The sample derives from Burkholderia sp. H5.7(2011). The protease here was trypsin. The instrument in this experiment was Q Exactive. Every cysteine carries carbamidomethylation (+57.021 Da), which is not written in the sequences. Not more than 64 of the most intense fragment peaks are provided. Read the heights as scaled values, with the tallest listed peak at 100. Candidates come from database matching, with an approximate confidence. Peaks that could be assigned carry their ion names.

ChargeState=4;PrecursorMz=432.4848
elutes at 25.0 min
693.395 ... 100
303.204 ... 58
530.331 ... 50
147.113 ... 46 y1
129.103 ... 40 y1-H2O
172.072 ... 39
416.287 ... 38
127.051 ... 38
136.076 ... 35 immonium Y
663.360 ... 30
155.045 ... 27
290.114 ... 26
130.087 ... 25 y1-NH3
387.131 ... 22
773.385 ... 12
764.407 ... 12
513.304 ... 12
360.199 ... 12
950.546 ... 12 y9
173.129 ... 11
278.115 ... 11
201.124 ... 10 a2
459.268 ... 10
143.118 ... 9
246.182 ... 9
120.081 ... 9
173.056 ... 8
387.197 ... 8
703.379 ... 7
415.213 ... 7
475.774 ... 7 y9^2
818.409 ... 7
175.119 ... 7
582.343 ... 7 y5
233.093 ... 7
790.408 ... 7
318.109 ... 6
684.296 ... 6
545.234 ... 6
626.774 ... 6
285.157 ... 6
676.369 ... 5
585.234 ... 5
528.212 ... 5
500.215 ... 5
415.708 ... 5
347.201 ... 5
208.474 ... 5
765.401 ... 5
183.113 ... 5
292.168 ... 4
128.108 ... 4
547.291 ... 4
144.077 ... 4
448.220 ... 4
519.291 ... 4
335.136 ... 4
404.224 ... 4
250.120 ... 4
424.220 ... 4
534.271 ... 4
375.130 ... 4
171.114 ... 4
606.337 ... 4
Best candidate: LDGAEYKPTAVHQVAK
Certainty: 0.60
Alternative assignments: nothing close
Measured neutral mass: 1725.910 Da
Likely also present: GNYNIGVK, charge 2, m/z 432.73; its peaks: b2 172.07, y2 246.18, y3 303.20, b3 335.14, y4 416.29, y5 530.33, y6 693.40